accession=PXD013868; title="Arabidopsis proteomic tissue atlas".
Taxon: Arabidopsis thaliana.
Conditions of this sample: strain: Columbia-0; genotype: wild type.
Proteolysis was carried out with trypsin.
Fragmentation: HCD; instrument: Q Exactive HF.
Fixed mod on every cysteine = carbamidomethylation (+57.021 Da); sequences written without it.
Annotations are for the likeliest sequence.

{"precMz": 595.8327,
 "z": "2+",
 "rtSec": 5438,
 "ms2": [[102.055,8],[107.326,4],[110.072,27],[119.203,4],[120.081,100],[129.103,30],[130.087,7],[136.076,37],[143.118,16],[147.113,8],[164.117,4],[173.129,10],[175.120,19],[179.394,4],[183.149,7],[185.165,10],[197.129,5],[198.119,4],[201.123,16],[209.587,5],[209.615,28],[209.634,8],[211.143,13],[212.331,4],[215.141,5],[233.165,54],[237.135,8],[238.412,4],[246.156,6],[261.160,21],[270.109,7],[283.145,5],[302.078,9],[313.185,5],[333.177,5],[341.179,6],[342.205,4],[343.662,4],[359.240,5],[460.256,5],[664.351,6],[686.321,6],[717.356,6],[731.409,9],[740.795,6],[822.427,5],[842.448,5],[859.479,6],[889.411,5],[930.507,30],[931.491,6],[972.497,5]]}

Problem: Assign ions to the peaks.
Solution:
147.113 → y1
333.177 → y3
731.409 → y6
930.507 → y8
261.160 → b2
460.256 → b4
129.103 → y1-H2O
130.087 → y1-NH3
842.448 → y7-NH3
233.165 → a2
313.185 → internal-LAQ
120.081 → imm(F)

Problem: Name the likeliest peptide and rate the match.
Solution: {"FLAQLWVADK": "high"}

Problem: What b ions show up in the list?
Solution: b2 and b4.

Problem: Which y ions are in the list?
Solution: y1, y3, y6 and y8.